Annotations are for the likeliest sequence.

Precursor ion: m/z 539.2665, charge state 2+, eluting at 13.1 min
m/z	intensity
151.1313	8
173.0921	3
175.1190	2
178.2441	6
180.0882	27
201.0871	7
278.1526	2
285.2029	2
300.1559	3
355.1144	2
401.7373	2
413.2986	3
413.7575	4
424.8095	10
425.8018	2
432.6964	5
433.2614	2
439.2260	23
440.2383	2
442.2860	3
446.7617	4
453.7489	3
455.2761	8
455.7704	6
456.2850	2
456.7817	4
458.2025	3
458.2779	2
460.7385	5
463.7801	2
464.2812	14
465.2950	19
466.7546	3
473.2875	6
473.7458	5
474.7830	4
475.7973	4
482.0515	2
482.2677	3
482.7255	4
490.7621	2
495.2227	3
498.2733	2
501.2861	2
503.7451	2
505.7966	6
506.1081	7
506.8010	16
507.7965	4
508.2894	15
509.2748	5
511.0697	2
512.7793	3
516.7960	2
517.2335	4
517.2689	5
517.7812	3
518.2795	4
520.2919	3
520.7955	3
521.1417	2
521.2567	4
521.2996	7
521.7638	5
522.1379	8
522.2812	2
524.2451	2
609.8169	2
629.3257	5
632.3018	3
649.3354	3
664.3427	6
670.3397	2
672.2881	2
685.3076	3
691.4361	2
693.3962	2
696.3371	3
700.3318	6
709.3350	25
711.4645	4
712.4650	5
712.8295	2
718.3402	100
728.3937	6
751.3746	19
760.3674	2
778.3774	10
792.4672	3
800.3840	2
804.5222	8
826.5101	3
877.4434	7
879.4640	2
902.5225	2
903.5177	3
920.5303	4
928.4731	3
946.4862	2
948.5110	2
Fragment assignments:
278.1526	y2 +KM
520.2919	y4 +NK
649.3354	y5 +E
778.3774	y6 +E
877.4434	y7 +V
439.2260	y7^2
503.7451	y8^2 +E
201.0871	b2 +AE
300.1559	b3 +V
672.2881	b6 +EEN
800.3840	b7 +K
928.4731	b8 +K
632.3018	y5-NH3
760.3674	y6-H2O
173.0921	a2
Suggested sequence: AEVEENKKM
Match confidence: probable
PTMs: none; Theoretical neutral mass: 1076.5172 Da; Mass error: +1.1 ppm; Matched intensity: 12%; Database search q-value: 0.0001; Precursor neutral mass: 1076.518 Da

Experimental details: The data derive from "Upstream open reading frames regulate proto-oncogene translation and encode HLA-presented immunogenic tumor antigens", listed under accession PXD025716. Organism(s): Homo sapiens. Sample details: material: CD34-enriched hematopoietic progenitor cells from mobilized blood; clinical group: benign (no hematological malignancy); extract: HLA class I peptides (W6/32 immunoaffinity); method: nano-LC-MS/MS, Orbitrap Fusion Lumos, CID, positive. The peptides under study were measured in the absence of a protease digestion step. Fragmentation technique: CID.